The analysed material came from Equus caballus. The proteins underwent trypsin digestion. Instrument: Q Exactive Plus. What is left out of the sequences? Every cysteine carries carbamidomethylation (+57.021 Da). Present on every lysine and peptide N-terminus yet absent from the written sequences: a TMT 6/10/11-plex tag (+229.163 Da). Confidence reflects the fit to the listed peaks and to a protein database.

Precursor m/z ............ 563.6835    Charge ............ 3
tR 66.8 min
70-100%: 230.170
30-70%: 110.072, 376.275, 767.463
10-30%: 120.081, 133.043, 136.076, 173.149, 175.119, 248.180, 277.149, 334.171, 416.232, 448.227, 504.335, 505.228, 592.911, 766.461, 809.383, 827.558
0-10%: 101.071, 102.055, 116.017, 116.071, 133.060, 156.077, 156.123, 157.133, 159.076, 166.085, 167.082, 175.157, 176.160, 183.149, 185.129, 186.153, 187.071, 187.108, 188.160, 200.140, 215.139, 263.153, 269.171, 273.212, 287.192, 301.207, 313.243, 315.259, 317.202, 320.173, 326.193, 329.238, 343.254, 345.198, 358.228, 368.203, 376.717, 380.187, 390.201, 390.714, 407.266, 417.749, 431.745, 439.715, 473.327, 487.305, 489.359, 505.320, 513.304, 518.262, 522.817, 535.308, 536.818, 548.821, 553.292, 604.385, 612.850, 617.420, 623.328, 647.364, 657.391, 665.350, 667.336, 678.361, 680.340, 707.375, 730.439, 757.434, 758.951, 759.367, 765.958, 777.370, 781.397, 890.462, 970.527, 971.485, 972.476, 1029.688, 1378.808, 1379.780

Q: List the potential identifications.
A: CDKPLLQK (prob. 99%)

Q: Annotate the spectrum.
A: intact tag at 230.170, y1 at 376.275, b2 at 505.228, y6^2 at 592.911, y5 at 827.558, y2 at 504.335, C(cam) immonium at 133.043, b3^2 at 431.745, y3 at 617.420, b5^2 at 536.818, Q immonium at 101.071, b1 at 390.201, b7^2 at 657.391, y2-NH3 at 487.305

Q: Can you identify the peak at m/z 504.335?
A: The peak at m/z 504.335 is assigned to y2, which represents the last 2 residues (QK), charge 1+.